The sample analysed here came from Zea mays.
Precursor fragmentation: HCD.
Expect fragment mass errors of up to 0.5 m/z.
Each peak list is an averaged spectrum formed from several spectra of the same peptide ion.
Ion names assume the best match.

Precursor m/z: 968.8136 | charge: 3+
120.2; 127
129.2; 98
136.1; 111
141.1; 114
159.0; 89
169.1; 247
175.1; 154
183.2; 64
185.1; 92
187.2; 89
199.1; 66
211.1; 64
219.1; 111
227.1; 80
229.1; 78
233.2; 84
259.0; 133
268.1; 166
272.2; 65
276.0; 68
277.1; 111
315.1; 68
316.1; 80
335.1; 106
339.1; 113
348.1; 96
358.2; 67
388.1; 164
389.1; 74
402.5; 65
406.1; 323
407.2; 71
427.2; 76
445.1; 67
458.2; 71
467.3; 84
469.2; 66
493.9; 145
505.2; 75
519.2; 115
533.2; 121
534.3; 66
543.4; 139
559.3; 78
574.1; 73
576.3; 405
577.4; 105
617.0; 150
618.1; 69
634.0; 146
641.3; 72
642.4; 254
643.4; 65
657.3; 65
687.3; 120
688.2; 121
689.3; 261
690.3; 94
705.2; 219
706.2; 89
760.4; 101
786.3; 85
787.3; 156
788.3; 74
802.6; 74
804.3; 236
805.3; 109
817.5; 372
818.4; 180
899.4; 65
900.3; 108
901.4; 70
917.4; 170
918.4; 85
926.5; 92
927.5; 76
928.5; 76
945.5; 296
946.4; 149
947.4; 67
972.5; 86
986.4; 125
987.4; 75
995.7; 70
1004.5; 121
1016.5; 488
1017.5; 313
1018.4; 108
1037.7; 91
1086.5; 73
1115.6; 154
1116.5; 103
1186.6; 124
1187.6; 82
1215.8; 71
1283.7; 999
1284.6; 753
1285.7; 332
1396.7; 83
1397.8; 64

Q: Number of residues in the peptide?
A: Residue count: 28.

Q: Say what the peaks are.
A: y1 175.1 | y2 335.1 | y3 406.1 | y4 519.2 | y5 576.3 | y6 689.3 | y7 760.4 | y8 817.5 | y9 945.5 | y10 1016.5 | y11 1115.6 | y12 1186.6 | y13 1283.7 | y13++ 642.4 | y14 1396.7 | b2 219.1 | b3 348.1 | b5 533.2 | b7 705.2 | b8 804.3 | b9 917.4 | b10 1004.5 | y3-H2O 388.1 | y5-NH3 559.3 | b4-NH3 445.1 | b7-H2O 687.3 | b7-NH3 688.2 | b8-H2O 786.3 | b8-NH3 787.3 | b9-H2O 899.4 | b9-NH3 900.3 | b10-H2O 986.4 | b11-NH3 1086.5 | y3 13C 407.2 | y5 13C 577.4 | y6 13C 690.3 | b7 13C 706.2 | b8-NH3 13C 788.3 | b8 13C 805.3 | y8 13C 818.4 | b9 13C 918.4 | y9 13C 946.4 | y10 13C 1017.5 | y11 13C 1116.5 | y12 13C 1187.6 | y13 13C 1284.6 | y14 13C 1397.8

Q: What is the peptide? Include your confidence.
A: M[+15.9949]AENATAVLSVEEM[+15.9949]LPAVAQGAIGIAC[+57.0215]R
Confidence in the match: 0.99
Could also be: none found